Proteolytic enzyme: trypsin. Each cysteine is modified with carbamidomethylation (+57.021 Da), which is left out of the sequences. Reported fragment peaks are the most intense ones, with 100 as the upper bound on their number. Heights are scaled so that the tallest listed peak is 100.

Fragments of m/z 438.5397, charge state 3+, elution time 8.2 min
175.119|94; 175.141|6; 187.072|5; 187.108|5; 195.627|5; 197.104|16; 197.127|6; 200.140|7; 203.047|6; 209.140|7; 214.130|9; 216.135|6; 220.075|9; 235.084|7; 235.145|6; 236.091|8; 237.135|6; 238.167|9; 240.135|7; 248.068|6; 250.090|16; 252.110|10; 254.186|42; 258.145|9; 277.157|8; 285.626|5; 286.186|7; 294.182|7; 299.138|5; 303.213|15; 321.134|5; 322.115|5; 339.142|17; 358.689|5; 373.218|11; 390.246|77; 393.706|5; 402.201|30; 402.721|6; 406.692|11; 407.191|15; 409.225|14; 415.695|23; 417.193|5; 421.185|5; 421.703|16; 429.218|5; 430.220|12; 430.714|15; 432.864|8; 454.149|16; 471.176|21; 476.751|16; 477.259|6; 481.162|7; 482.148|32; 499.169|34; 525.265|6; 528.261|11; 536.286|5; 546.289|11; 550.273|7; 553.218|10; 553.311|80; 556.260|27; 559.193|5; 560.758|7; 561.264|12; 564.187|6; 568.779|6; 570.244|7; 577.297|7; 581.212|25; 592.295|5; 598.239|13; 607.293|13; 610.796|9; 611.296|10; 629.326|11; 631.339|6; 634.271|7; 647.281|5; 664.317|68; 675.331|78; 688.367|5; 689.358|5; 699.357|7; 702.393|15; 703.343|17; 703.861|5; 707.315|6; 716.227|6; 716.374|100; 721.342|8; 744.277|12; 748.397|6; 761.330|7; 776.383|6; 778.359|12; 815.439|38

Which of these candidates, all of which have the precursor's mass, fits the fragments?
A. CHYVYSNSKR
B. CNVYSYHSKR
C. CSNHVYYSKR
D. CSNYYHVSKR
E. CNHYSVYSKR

C
The b and y ion matches total 6 for A, 6 for B, 16 for C, 8 for D and 8 for E.

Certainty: 0.99
Peak labels:
  716.37 y5
  175.12 y1
  553.31 y4
  390.25 y3
  815.44 y6
  499.17 b4
  482.15 b4-NH3
  581.21 b5-NH3
  471.18 a4
  339.14 SNH internal
  476.75 y7^2
  250.09 b4^2
  303.21 y2
  598.24 b5
  744.28 b6-NH3
  373.22 y3-NH3
  252.11 NH internal
  220.08 a2
  432.86 parent-NH3^3
  277.16 y4^2
  699.36 y5-NH3
  577.30 y9^2
  570.24 b9^2
  481.16 b4-H2O
  209.14 HV-CO internal
  286.19 y2-NH3
  237.14 HV internal
  216.14 SK internal
  568.78 y9-NH3^2
  248.07 b2
  525.27 y8-NH3^2
  358.69 y5^2
  195.63 y3^2
  536.29 y4-NH3